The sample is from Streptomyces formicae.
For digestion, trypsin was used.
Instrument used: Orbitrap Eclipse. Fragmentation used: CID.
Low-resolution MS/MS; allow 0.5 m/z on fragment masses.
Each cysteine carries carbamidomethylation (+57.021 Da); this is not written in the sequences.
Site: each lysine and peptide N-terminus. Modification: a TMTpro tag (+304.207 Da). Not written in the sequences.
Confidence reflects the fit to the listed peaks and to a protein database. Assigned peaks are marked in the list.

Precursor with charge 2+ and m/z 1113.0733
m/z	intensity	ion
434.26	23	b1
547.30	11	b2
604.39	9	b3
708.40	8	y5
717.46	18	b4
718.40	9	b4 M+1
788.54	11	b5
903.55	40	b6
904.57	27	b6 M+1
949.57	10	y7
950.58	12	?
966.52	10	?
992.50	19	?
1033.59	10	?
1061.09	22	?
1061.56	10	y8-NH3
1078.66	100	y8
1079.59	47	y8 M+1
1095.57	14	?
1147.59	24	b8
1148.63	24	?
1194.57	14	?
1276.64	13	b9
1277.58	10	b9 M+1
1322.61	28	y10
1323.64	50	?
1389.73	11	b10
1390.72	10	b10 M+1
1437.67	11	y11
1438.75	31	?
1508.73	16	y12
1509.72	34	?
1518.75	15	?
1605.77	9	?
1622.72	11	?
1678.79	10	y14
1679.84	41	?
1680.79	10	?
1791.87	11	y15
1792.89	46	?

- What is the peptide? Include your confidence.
  ELGLADEDELQSWFIR
Certainty: 99%

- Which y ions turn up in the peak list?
  y5, y7, y8, y10, y11, y12, y14 and y15.

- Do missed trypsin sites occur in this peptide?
  None present.

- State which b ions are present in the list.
  b1, b2, b3, b4, b5, b6, b8, b9 and b10.

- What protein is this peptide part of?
  beta-N-acetylhexosaminidase (J4032_31700, A0ABY3WUT6), residues 345 to 360 (shared; other genes: 1).